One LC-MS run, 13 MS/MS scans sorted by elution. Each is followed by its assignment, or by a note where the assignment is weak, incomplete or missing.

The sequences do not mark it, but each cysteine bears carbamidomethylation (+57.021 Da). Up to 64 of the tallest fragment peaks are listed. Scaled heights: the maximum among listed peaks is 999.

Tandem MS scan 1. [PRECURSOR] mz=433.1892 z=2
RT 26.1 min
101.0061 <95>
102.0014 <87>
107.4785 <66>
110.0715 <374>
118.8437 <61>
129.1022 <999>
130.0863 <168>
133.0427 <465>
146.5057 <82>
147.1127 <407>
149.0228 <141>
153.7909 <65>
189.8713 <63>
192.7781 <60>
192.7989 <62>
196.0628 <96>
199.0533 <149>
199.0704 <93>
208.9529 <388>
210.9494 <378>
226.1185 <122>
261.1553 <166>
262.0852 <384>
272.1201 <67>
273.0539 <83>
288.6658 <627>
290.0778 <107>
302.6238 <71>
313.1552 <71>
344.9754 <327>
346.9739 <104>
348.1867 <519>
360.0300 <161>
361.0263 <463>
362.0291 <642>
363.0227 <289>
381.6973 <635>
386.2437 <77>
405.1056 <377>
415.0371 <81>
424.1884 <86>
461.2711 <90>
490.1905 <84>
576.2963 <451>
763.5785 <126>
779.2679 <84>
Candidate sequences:
#1 CEDISNK - confident, 99%
Residues whose order the peaks leave open: C1-E2
Matched peaks:
y1-H2O: 129.1022
y1-NH3: 130.0863
a1: 133.0427
y1: 147.1127
y2: 261.1553
a2: 262.0852
b2: 290.0778
y3: 348.1867
b3: 405.1056
precursor-H2O^2: 424.1884
y4: 461.2711
y5: 576.2963

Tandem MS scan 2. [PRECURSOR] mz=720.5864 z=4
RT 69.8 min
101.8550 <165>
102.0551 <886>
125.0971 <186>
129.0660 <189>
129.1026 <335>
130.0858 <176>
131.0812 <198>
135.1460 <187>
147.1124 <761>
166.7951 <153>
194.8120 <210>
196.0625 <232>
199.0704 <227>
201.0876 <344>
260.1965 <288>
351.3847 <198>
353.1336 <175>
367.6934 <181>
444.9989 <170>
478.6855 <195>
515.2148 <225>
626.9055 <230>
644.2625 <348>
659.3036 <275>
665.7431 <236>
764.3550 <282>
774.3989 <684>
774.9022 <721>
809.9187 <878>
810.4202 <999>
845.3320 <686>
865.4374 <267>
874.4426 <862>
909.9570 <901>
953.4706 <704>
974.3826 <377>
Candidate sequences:
#1 GDRGEESNESAEASSNWEKQESIVLK - probable, 90%
Residues whose order the peaks leave open: G1-E5, S7-N8, S14-V24
Matched peaks:
immonium E: 102.0551
y1-H2O: 129.1026
y1-NH3: 130.0858
y1: 147.1124
int(AE): 201.0876
y2: 260.1965
b9-H2O^2: 478.6855
b5: 515.2148
b6: 644.2625
y13^2: 774.3989
y13^2+i: 774.9022
y14^2: 809.9187
y14^2+i: 810.4202
b8: 845.3320
y15-H2O^2: 865.4374
y15^2: 874.4426
y16^2: 909.9570
y17^2: 953.4706
b9: 974.3826

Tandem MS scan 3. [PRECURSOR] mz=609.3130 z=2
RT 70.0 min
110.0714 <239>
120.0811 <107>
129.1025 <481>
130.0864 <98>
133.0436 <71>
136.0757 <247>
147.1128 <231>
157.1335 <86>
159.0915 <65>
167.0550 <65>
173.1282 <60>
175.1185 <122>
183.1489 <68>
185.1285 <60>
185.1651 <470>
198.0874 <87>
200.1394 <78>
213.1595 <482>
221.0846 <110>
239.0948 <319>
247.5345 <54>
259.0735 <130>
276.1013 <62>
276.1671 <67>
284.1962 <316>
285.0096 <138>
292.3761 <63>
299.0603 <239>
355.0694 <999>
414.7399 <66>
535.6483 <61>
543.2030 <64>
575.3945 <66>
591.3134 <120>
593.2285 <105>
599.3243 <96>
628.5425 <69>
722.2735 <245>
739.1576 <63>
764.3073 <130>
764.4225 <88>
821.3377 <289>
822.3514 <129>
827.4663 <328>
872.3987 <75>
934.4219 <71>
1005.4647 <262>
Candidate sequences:
#1 VLALVEECER - confident, 99%
Residues whose order the peaks leave open: V1-L2, E7-E9
Matched peaks:
immonium C(cam): 133.0436
y1: 175.1185
a2: 185.1651
b2: 213.1595
b3: 284.1962
y4: 593.2285
y5: 722.2735
y6: 821.3377
y7: 934.4219
y8: 1005.4647

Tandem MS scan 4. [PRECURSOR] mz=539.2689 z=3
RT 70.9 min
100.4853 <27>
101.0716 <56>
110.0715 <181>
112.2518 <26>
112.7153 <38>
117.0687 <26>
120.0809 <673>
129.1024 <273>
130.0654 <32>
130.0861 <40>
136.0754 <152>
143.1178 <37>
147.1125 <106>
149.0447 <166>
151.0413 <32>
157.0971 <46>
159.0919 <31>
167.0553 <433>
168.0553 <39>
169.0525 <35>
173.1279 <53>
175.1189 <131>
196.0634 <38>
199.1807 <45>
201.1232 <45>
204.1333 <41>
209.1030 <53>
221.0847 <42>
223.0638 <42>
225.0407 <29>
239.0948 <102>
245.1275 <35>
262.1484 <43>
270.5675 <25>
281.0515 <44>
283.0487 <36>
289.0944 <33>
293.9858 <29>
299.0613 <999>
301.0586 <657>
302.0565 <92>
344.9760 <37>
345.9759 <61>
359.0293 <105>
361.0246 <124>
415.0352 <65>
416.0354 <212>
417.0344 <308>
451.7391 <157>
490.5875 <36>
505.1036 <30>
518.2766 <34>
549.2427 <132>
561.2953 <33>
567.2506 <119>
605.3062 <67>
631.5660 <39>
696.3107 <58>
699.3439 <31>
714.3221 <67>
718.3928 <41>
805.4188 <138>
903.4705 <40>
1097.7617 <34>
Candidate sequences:
#1 AHQETFPSLCQLGK - confident, 99%
Residues whose order the peaks leave open: A1-H2, Q3-T5, C10-L12
Matched peaks:
immonium Q: 101.0716
immonium H: 110.0715
immonium F: 120.0809
y1-H2O: 129.1024
y1-NH3: 130.0861
y1: 147.1125
y2: 204.1333
b2: 209.1030
y8^2: 451.7391
b5-H2O: 549.2427
b5: 567.2506
y5: 605.3062
b6-H2O: 696.3107
int(PSLCQL): 699.3439
b6: 714.3221
y6: 718.3928
y7: 805.4188

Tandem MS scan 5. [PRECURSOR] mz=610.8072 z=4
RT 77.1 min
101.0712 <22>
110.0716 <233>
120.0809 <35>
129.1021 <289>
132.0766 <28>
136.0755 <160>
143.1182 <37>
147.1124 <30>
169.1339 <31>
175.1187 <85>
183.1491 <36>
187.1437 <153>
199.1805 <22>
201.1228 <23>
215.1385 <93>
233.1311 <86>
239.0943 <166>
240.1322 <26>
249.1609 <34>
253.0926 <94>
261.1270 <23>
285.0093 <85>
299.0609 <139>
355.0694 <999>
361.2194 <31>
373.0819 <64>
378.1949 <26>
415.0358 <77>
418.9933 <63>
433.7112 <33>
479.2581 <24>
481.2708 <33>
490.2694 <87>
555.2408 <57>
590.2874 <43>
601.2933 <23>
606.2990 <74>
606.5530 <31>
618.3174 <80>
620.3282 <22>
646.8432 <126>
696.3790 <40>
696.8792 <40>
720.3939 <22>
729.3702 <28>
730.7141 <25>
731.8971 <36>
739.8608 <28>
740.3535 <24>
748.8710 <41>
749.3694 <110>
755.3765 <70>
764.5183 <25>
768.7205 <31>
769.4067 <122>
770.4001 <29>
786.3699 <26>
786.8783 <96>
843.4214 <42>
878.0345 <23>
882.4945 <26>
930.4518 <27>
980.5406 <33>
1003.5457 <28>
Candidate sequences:
#1 HDLLSSYKEELLEQHQESVR - probable, 90%
Residues whose order the peaks leave open: H1-D2, S5-K8, E9-Q14, S18-V19
Matched peaks:
immonium Q: 101.0712
immonium H: 110.0716
immonium Y: 136.0755
y1: 175.1187
b4^2: 240.1322
b2: 253.0926
y3: 361.2194
y6^2: 378.1949
y7-NH3^2: 433.7112
b4: 479.2581
y4: 490.2694
y5-NH3: 601.2933
precursor-H2O^4: 606.2990
precursor-NH3^4: 606.5530
y5: 618.3174
y12-H2O^2: 739.8608
y12-NH3^2: 740.3535
y12^2: 748.8710
y6: 755.3765
b14^2: 843.4214

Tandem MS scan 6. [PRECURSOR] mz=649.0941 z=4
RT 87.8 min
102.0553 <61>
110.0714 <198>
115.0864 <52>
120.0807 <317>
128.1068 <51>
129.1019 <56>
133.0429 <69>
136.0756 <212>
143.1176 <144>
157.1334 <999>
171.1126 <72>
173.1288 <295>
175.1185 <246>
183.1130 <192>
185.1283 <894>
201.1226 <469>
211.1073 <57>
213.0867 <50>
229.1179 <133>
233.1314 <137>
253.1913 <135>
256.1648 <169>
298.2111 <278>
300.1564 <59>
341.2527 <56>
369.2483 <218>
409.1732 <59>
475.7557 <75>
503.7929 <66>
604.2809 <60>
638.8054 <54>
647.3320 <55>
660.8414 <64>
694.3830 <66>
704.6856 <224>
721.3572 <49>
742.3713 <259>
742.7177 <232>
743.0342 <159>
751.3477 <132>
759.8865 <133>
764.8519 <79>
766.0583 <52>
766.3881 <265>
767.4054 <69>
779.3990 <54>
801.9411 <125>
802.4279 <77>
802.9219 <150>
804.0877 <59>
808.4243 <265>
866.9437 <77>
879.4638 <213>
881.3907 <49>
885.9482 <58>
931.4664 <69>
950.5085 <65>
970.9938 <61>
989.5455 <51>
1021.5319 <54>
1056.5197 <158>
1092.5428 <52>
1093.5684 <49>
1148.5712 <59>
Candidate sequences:
#1 LAIALGDAVNHPTPMAAAANEVYKR - confident, 99%
Residues whose order the peaks leave open: L1-A2, G6-D7, A8-H11, P12-T13, P14-A16, E21-K24
Matched peaks:
immonium E: 102.0553
immonium H: 110.0714
immonium Y: 136.0756
int(LG-CO): 143.1176
a2: 157.1334
int(LG): 171.1126
y1: 175.1185
b2: 185.1283
int(EV-CO): 201.1226
int(EV-H2O): 211.1073
int(EV): 229.1179
int(AIA): 256.1648
b3: 298.2111
a4: 341.2527
b4: 369.2483
y8^2: 475.7557
y18^3: 647.3320
y12^2: 660.8414
y5: 694.3830
y20^3: 704.6856
y21^3: 742.3713
y14^2: 759.8865
y22^3: 766.0583
y6: 808.4243
y7: 879.4638
y8: 950.5085
y9: 1021.5319
y20^2: 1056.5197
y22^2: 1148.5712

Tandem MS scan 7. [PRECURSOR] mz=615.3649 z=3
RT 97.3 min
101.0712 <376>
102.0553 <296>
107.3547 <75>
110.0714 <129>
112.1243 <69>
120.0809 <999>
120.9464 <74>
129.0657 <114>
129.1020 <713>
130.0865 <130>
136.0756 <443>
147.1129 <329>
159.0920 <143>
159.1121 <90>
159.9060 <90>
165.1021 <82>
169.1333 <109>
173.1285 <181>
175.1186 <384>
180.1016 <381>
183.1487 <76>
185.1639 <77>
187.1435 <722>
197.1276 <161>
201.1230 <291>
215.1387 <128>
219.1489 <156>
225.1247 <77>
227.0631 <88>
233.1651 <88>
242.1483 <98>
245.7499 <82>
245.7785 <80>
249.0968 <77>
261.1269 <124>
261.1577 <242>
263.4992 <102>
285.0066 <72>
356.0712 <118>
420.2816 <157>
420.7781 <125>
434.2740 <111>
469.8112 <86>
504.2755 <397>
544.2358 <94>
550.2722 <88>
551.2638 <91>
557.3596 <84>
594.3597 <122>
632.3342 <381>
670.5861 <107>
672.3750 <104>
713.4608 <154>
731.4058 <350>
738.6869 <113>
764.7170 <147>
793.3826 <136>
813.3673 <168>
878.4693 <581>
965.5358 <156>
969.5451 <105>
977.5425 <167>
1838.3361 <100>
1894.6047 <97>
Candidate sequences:
#1 KGFKPPVLVFVQSIER - probable, 90%
Residues whose order the peaks leave open: K1-L8, S13-E15
Matched peaks:
immonium Q: 101.0712
immonium E: 102.0553
immonium F: 120.0809
y1: 175.1186
b8^2: 434.2740
y4: 504.2755
y5: 632.3342
y6: 731.4058
y7: 878.4693
y8: 977.5425

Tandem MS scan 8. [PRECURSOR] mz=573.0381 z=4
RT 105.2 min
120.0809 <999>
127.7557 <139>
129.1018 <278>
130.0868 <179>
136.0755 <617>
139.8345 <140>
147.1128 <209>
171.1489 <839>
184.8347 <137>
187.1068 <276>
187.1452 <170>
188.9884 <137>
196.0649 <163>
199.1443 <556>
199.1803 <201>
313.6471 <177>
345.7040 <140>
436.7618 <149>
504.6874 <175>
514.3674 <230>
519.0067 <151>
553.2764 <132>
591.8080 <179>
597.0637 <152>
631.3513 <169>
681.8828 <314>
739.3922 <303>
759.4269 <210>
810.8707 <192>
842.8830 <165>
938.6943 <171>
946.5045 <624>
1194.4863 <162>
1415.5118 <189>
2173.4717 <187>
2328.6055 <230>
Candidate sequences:
#1 ADGHSSVSADTFELLVDRLEK - probable, 90%
Residues whose order the peaks leave open: A1-A9, F12-L14, V16-E20
Matched peaks:
immonium F: 120.0809
y1-H2O: 129.1018
y1-NH3: 130.0868
y1: 147.1128
y7^2: 436.7618
y10^2: 631.3513
y11^2: 681.8828
y12^2: 739.3922
y6: 759.4269
y17-NH3^2: 946.5045

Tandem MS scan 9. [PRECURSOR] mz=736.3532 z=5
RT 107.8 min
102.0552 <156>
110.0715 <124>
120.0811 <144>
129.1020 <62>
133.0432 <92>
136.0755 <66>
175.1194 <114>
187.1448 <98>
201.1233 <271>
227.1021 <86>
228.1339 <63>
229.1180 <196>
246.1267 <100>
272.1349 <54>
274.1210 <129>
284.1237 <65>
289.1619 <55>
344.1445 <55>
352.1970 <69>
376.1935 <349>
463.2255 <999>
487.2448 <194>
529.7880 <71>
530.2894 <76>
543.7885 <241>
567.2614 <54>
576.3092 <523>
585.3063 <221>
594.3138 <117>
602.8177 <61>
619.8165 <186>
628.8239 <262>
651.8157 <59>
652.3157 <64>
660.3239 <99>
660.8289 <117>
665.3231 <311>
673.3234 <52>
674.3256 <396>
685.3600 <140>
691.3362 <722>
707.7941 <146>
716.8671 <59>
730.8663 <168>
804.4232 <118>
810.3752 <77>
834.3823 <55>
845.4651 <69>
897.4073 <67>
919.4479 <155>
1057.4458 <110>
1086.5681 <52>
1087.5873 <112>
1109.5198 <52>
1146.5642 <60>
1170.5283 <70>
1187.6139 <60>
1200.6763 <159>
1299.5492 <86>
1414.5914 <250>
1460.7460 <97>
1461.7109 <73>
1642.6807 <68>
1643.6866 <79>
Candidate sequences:
#1 TLHLQHNELTCIPEGFEHLSCLEDLDLSSNR - probable, 90%
Residues whose order the peaks leave open: T1-H3, L4-E8, P13-E23
Matched peaks:
immonium E: 102.0552
immonium H: 110.0715
immonium F: 120.0811
immonium C(cam): 133.0432
y1: 175.1194
a2: 187.1448
int(LS): 201.1233
int(PE): 227.1021
int(DL): 229.1180
int(CI-CO): 246.1267
y2-NH3: 272.1349
int(CI): 274.1210
int(PEG): 284.1237
y2: 289.1619
int(DLD): 344.1445
b3: 352.1970
y3: 376.1935
y4: 463.2255
b8^2: 487.2448
b9^2: 543.7885
y5: 576.3092
b10-H2O^2: 585.3063
b10^2: 594.3138
b11-H2O^2: 665.3231
y6-H2O: 673.3234
b11^2: 674.3256
y6: 691.3362
b12^2: 730.8663
y7: 804.4232
y8: 919.4479
b9: 1086.5681
b10: 1187.6139

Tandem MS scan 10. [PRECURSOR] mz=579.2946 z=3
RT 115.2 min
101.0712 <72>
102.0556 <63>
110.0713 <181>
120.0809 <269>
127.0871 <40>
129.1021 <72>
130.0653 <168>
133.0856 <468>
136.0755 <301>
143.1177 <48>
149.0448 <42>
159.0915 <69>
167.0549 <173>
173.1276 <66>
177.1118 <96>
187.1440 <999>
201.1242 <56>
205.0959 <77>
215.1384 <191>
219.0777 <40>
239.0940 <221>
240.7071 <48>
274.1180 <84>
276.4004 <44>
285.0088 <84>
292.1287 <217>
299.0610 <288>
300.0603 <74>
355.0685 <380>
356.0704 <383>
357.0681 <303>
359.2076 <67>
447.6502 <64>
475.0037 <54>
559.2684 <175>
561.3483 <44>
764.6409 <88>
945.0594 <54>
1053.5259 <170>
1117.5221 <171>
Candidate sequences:
#1 TIFGSIPDIFDVHM[+15.9949]K - possible, 60%
#2 something else - possible, 40%
Matched peaks:
immonium H: 110.0713
immonium F: 120.0809
y1-H2O: 129.1021
a2: 187.1440
b2: 215.1384
int(FGS-H2O): 274.1180
int(FGS): 292.1287
y9^2: 559.2684
y9: 1117.5221

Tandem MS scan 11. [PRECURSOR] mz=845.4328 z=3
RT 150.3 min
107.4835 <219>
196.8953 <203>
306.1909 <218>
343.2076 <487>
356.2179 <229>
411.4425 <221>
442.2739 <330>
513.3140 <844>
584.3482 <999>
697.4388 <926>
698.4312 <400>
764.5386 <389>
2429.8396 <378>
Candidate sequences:
#1 LLEQGCTDFTTDLETILAAVPAR - probable, 90%
Residues whose order the peaks leave open: L1-E3, Q4-I16, P21-R23
Matched peaks:
y3: 343.2076
b3: 356.2179
y4: 442.2739
y5: 513.3140
y6: 584.3482
y7: 697.4388

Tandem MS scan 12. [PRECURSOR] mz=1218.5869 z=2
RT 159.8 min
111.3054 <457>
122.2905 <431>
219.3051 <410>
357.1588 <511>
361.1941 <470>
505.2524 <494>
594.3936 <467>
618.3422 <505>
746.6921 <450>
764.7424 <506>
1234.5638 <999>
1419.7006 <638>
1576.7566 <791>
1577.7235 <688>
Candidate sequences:
#1 SWTLADSVSAALAESAEELGSWR - possible, 60%
#2 something else - possible, 40%
Matched peaks:
b3-H2O: 357.1588
y2: 361.1941
y4: 505.2524
y5: 618.3422
y11: 1234.5638
y15: 1576.7566

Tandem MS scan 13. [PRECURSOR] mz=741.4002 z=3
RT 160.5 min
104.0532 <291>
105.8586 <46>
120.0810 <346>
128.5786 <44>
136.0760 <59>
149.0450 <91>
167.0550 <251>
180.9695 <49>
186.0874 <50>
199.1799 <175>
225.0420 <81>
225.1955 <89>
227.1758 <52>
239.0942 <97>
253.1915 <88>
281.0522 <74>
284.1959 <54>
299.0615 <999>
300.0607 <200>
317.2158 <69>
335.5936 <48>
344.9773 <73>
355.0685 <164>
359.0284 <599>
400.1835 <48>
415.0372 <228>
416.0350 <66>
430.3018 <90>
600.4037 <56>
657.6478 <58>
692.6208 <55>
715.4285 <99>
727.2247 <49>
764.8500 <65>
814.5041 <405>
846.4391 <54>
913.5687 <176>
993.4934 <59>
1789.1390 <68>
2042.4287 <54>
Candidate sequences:
#1 IIGINGDYFANMVVDAVLAVK - confident, 99%
Residues whose order the peaks leave open: I4-Y8, A10-M12, A16-V17, A19-K21
Matched peaks:
immonium M: 104.0532
immonium F: 120.0810
immonium Y: 136.0760
a2: 199.1799
b2: 227.1758
b3: 284.1959
y3: 317.2158
int(INGD): 400.1835
y4: 430.3018
y6: 600.4037
y7: 715.4285
y8: 814.5041
b8: 846.4391
y9: 913.5687
b9: 993.4934

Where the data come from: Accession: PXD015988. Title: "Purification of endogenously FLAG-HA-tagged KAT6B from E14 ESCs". Origin (species): Mus musculus. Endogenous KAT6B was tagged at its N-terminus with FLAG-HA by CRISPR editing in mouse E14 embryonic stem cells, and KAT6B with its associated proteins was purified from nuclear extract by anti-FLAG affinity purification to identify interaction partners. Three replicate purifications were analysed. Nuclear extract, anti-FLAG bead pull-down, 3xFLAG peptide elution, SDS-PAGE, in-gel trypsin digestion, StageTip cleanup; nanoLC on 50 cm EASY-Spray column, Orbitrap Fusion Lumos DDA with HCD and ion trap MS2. Sample details: strain: E14 embryonic stem cells; material: nuclear extract; genotype: endogenous N-terminal FLAG-HA-tagged Kat6b; treatment: FLAG affinity purification, bait KAT6B; extract: anti-FLAG pull-down eluate, in-gel trypsin digest. The proteins were cleaved with trypsin. Instrument and fragmentation method: Orbitrap Fusion Lumos, HCD.